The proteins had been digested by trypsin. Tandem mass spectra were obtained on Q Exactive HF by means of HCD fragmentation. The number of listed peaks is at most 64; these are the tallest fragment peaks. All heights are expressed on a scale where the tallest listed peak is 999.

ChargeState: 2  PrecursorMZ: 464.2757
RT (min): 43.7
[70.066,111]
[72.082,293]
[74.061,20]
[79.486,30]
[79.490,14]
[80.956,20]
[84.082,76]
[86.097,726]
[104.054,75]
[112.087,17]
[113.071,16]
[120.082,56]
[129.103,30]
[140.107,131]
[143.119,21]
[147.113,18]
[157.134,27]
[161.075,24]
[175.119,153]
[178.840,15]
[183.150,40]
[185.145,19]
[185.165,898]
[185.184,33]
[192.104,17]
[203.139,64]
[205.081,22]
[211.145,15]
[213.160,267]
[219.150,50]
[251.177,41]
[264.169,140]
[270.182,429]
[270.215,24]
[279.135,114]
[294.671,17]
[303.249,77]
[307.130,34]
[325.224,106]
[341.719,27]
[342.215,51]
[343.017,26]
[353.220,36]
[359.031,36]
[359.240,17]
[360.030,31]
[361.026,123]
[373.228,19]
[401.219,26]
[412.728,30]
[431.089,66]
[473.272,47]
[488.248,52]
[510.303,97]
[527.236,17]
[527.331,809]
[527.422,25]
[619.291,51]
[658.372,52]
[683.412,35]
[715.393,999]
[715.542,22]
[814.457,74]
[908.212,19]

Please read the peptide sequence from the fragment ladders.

The neutral mass calculated from the precursor m/z 464.2757 and charge 2+ is 926.537 Da.

y series, C-terminal residue first, counted from water plus a proton (19.018):
y1 175.119: +156.101 = R
y? 359.240: +184.121 = a gap, perhaps A + L/I
y? 527.331: +168.091 = a gap, perhaps A + P
y? 658.372: +131.041 = M
y? 715.393: +57.021 = G
y? 814.457: +99.064 = V
Gap between the last y ion and the whole peptide (MH+): 113.09 = L/I

The b ladder begins at 1.007 (a proton) and is read from the N-terminus:
b2 213.160: +212.153 = a gap, perhaps L/I + V
b3 270.182: +57.022 = G
b4 401.219: +131.037 = M

What the steps support is LVGM{168.091}{184.121}R; they leave the rest open. L is written for L/I.

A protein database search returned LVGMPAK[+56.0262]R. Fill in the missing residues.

- PA: calculated 168.090, observed 168.091
- K[+56.0262]: calculated 184.121, observed 184.121
Whole peptide: calculated 926.537 Da, measured 926.537.

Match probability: 90%
Peak identities:
* 175.119 = y1 +R
* 359.240 = y2 +K[+56.0262]
* 527.331 = y4 +PA
* 264.169 = y4++
* 658.372 = y5 +M
* 715.393 = y6 +G
* 814.457 = y7 +V
* 213.160 = b2 +LV
* 270.182 = b3 +G
* 401.219 = b4 +M
* 342.215 = y2-NH3
* 510.303 = y4-NH3
* 185.165 = a2
* 373.228 = a4
* 353.220 = int. PAK[+56.0262]
* 70.066 = P immonium
* 72.082 = V immonium
* 86.097 = L/I immonium
* 104.054 = M immonium
* 112.087 = R-NH3 immonium